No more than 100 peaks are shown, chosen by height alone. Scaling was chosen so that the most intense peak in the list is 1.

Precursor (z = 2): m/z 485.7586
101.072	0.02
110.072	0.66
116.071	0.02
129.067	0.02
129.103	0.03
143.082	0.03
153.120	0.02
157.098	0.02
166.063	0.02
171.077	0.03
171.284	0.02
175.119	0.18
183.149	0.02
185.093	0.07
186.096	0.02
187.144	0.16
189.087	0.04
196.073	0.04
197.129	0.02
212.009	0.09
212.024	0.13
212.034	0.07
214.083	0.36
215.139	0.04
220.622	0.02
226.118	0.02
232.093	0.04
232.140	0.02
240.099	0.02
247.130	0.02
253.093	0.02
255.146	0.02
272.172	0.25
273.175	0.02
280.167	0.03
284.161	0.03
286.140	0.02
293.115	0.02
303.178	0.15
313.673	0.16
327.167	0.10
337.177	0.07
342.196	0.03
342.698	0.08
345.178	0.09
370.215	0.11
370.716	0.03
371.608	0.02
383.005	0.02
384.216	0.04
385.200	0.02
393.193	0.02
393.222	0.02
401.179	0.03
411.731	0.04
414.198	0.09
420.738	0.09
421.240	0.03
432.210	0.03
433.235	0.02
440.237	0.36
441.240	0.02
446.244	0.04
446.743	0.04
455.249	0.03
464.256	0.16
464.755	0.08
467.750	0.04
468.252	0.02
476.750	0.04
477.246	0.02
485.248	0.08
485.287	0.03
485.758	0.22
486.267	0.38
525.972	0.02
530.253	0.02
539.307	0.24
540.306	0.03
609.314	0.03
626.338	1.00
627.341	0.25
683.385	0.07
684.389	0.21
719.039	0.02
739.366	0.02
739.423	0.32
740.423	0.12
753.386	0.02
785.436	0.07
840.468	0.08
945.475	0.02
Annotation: 175.119 y1, 303.178 y2, 440.237 y3, 539.307 y4, 626.338 y5, 313.673 y5(2+), 739.423 y6, 370.215 y6(2+), 840.468 y7, 420.738 y7(2+), 232.093 b2, 345.178 b3, 432.210 b4, 609.314 y5-NH3, 411.731 y7-H2O(2+), 214.083 b2-H2O, 327.167 b3-H2O, 414.198 b4-H2O, 476.750 prec-H2O(2+), 485.758 prec(2+), 187.144 int TL-CO, 197.129 int TL-H2O, 215.139 int TL, 101.072 imm Q, 110.072 imm H, 370.716 y6(2+) 13C, 421.240 y7(2+) 13C, 441.240 y3 13C, 540.306 y4 13C, 627.341 y5 13C, 740.423 y6 13C
Suggested sequence: (+43.01)-STLSVHQR
Match confidence: 0.99
Not ruled out: none
Modified residues: carbamylation on the N-terminus | Precursor error: +3.6 ppm | Protein: Zinc finger protein 41 (ZNF41, P51814) | Residues: 634-641

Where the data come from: The sample is from Homo sapiens. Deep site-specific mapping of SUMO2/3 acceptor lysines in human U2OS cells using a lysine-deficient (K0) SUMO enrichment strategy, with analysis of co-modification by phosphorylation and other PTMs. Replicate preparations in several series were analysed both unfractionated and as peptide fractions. Conditions of this sample: strain: U2OS; material: cells; method: Q Exactive HF; fraction: F3. The peptides come from proteins digested with trypsin. Fragmentation technique: HCD.